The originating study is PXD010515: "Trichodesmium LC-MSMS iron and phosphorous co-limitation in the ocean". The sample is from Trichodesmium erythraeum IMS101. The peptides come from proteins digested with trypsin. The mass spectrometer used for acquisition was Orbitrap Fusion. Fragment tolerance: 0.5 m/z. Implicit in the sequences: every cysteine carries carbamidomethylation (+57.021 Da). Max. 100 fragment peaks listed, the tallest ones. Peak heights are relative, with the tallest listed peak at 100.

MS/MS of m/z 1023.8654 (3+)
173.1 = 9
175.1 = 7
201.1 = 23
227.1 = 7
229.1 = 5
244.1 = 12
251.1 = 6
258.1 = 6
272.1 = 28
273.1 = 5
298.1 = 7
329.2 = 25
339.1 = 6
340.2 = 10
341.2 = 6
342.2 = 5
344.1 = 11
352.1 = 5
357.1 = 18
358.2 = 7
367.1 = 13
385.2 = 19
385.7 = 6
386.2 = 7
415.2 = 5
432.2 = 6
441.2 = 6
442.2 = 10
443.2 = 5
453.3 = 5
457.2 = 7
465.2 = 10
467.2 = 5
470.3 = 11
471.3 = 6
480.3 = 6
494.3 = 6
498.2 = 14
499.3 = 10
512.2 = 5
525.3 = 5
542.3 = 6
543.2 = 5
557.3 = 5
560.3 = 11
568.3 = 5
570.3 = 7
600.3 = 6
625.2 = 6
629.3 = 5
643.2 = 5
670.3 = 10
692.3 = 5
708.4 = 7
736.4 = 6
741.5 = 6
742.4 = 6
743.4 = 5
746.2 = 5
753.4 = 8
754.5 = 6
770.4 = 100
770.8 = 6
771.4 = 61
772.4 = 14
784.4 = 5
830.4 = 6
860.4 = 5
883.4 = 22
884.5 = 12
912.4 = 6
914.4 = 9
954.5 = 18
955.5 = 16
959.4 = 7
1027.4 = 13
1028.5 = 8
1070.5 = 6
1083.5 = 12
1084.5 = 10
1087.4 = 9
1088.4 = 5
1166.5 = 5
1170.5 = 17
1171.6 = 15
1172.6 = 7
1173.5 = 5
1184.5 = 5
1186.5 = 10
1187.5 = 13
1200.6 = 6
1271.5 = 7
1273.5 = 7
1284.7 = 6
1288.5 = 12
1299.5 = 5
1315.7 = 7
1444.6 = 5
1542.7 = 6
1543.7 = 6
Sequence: AEQLGCSLVDLDLLVQESDYITLHIPK - 0.90
Calculated monoisotopic mass: 3068.5740 Da
Precursor error: +0.1 ppm
Share of listed intensity explained: 18%
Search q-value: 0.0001
Source protein: D-3-phosphoglycerate dehydrogenase (Tery_4196, Q10X24)
Protein positions: 177-203
Species: Trichodesmium erythraeum
Neutral mass: 3068.574 Da
Order taken from the database: A1-E2, G5-S7, L8-L14, V15-Q16, E17-I21, T22-L23, P26-K27
Peak assignments:
173.1,a2
201.1,b2
227.1,y2-NH3
244.1,y2
329.2,b3
340.2,y3-NH3
357.1,y3
442.2,b4
494.3,y4
708.4,y6
746.2,b7
1186.5,b11 or y10
1284.7,b12-NH3
1288.5,b23++
1315.7,y11
1542.7,y13
1543.7,y13 iso1